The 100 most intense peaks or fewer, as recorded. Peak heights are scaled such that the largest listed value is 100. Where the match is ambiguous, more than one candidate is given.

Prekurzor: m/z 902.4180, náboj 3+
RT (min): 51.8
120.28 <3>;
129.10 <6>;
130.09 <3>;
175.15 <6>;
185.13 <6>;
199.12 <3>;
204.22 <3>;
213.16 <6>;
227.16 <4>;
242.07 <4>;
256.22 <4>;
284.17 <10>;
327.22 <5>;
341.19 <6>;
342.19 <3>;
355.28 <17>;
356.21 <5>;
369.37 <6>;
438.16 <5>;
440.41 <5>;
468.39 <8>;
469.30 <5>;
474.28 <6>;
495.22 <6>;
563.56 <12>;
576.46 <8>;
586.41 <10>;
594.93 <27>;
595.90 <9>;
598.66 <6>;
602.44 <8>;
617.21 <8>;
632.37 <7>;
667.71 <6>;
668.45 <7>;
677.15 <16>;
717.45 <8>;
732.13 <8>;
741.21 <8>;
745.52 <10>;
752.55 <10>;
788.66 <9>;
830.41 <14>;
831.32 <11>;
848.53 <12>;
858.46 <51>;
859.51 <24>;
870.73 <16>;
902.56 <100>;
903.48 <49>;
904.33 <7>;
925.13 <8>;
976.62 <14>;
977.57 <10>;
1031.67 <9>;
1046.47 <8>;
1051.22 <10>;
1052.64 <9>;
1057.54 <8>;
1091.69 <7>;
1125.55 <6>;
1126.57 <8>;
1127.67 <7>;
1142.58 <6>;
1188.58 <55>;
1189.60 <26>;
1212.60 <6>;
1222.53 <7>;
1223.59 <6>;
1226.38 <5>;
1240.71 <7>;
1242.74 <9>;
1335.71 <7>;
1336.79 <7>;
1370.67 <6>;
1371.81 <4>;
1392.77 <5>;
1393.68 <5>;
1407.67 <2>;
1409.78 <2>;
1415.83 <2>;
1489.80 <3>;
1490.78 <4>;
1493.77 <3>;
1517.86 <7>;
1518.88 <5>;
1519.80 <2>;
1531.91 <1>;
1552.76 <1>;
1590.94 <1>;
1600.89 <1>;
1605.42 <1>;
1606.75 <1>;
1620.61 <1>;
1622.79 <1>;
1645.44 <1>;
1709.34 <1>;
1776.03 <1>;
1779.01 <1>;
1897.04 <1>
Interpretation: EDSRGSLIPEGATGFPDQGNTGENTR, probability 0.99
Monoisotopic mass: 2704.2325 Da; Precursor error: -0.1 ppm; Intensity explained: 40%; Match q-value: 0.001; From protein: Dedicator of cytokinesis protein 11 (DOCK11, Q5JSL3); Taxon: Homo sapiens; Stretches of unproven order: E1-S6, P9-A12, G19-T21, G22-T25
Labelled peaks: 175.15 is y1, 576.46 is y5, 848.53 is y8, 976.62 is y9, 1091.69 is y10, 1188.58 is y11, 594.93 is y11++, 1335.71 is y12, 668.45 is y12++, 1392.77 is y13, 1493.77 is y14, 632.37 is b6, 745.52 is b7, 858.46 is b8, 1212.60 is b12, 1370.67 is b14, 1517.86 is b15, 227.16 is b2-H2O, 717.45 is a7, 677.15 is b14-H2O++ or y6, 830.41 is y8-H2O or a8, 120.28 is imm. F, 859.51 is b8 iso1, 977.57 is y9 iso1, 1189.60 is y11 iso1, 1336.79 is y12 iso1, 1371.81 is b14 iso1, 1393.68 is y13 iso1, 1518.88 is b15 iso1

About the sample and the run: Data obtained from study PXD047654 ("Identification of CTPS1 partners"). Organism of origin: Homo sapiens. The study asks which proteins associate with the CTP synthetase CTPS1. GFP-tagged CTPS1 or GFP alone was stably expressed in CTPS1-knockout HEK293T cells and pulled down with anti-GFP beads for interactor identification by LC-MS/MS, with four independent samples per bait. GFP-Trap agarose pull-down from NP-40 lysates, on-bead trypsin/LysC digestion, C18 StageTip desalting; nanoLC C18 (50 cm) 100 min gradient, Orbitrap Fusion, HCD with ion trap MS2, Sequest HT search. Sample details: strain: HEK293T; material: cells; extract: GFP-Trap immunoprecipitate, on-bead tryptic digest. Digested with trypsin. Data were collected with HCD fragmentation on Orbitrap Fusion. Fragment masses are of low resolution, good to about 0.5 m/z.